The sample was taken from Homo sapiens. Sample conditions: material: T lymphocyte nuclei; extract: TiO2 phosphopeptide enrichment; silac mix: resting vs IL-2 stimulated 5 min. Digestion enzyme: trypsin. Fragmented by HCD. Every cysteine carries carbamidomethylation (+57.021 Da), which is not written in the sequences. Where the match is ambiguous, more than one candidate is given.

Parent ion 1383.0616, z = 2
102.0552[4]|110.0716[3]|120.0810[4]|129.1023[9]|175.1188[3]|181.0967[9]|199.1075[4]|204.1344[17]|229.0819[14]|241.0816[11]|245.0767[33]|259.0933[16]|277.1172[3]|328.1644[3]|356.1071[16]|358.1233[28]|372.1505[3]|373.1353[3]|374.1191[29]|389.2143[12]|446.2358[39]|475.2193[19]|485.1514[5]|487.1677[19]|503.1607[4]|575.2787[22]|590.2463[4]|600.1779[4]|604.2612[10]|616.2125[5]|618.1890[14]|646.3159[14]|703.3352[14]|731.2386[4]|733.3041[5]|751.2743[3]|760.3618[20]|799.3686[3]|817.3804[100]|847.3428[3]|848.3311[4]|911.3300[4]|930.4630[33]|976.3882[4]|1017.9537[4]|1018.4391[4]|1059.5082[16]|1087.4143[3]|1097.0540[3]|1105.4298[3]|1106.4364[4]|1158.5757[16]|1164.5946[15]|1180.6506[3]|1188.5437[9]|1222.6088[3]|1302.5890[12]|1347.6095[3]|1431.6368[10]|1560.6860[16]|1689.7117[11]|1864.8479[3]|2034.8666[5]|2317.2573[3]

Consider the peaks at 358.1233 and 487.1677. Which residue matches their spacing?
For a gap of 129.0444, the match is glutamate (E), with residue mass 129.0426.

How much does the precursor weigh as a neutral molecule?
It comes to 2764.109 Da, via (m/z − 1.00728) × 2.

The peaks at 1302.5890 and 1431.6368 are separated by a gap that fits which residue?
The observed gap, 129.0478, agrees with the residue mass of glutamate (E), 129.0426.

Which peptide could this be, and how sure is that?
[Acetyl]-ADEEEDPTFEEENEEIGGGAEGGQGK
Estimated confidence: confident

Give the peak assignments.
ion	m/z
immonium E	102.0552
immonium F	120.0810
y1-H2O	129.1023
int(PT-H2O)	181.0967
int(PT)	199.1075
y2	204.1344
b2	229.0819
int(EE-H2O)	241.0816
int(DE)	245.0767
int(EE)	259.0933
int(FE)	277.1172
int(DEE-H2O)	356.1071
b3	358.1233
int(EGGQ)	372.1505
int(EEN)	373.1353
int(DEE)	374.1191
y4	389.2143
y5	446.2358
int(PTFE)	475.2193
b4	487.1677
int(DEEE)	503.1607
y6	575.2787
int(PTFEE)	604.2612
b5	616.2125
y7	646.3159
y8	703.3352
b6	731.2386
int(PTFEEE)	733.3041
y9	760.3618
y10-H2O	799.3686
y10	817.3804
b8-H2O	911.3300
y11	930.4630
y20++	1017.9537
y12	1059.5082
y13	1188.5437
y14	1302.5890
y15	1431.6368
y16	1560.6860
y17	1689.7117
y20	2034.8666

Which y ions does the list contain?
y2, y4, y5, y6, y7, y8, y9, y10, y11, y12, y13, y14, y15, y16, y17 and y20.

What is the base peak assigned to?
m/z 817.3804 is identified as y10, representing the last 10 residues (GGGAEGGQGK), charge 1+.

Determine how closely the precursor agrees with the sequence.
The theoretical value, m/z 1383.0627, yields a relative error of -0.8 ppm.